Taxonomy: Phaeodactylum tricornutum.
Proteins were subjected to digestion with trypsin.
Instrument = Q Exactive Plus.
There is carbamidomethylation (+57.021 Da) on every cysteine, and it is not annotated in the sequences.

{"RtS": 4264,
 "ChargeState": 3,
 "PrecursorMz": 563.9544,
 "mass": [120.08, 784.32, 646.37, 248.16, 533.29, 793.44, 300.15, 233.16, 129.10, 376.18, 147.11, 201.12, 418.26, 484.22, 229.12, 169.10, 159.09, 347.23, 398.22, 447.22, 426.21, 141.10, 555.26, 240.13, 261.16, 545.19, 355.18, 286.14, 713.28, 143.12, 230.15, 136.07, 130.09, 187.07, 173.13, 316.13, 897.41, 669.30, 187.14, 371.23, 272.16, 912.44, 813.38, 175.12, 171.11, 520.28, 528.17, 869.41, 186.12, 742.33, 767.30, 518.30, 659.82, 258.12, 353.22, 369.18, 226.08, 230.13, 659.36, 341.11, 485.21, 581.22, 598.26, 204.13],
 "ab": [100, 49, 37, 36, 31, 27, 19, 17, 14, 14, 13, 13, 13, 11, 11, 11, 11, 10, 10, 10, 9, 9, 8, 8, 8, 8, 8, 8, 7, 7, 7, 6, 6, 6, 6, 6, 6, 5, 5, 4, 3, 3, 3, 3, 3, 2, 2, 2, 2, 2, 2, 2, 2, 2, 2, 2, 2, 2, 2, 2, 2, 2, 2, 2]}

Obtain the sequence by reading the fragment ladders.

For the precursor at m/z 563.9544 in charge state 3+, the neutral mass is 1688.841 Da.

y ions, from the C-terminus, starting at water plus a proton (19.018):
y1 147.11: +128.09 = K
y2 248.16: +101.05 = T
y3 347.23: +99.07 = V
y4 418.26: +71.03 = A
y5 533.29: +115.03 = D
y6 646.37: +113.08 = L/I
y7 793.44: +147.07 = F
Subtracting the last y ion from MH+: 896.41 = an unassigned stretch

b-ion series, N-terminus onward, starting at 1.007 (a proton):
b2 169.10: +168.09 = a gap, perhaps A + P
b3 240.13: +71.03 = A
b4 426.21: +186.08 = W
b5 555.26: +129.05 = E
b6 669.30: +114.04 = N
b7 784.32: +115.02 = D
b8 897.41: +113.09 = L/I

So far the sequence reads <168.09>AWENDLFLDAVTK, with masses in place of the unread parts. Read L as L or I.

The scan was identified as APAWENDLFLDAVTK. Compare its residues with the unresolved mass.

AP accounts for the 168.09 gap (calc. 168.090).
Total: 1688.841 Da calculated, 1688.841 Da from the precursor.

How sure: 0.99
Fragment assignments: 147.11 y1, 248.16 y2, 347.23 y3, 418.26 y4, 533.29 y5, 646.37 y6, 793.44 y7, 169.10 b2, 240.13 b3, 426.21 b4, 555.26 b5, 669.30 b6, 784.32 b7, 897.41 b8, 129.10 y1-H2O, 130.09 y1-NH3, 230.15 y2-H2O, 201.12 y4-NH3++, 767.30 b7-NH3, 141.10 a2, 398.22 a4, 869.41 a8, 143.12 internal AV-CO, 171.11 internal AV, 187.07 internal DA, 229.12 internal DL, 230.13 internal AW-CO, 233.16 internal LF-CO, 258.12 internal AW, 261.16 internal LF, 272.16 internal AVT, 286.14 internal DAV, 300.15 internal LDA, 316.13 internal WE, 355.18 internal PAW, 376.18 internal DLF, 447.22 internal FLDA, 484.22 internal PAWE, 545.19 internal WEND, 598.26 internal PAWEN, 713.28 internal PAWEND, 120.08 imm. F, 159.09 imm. W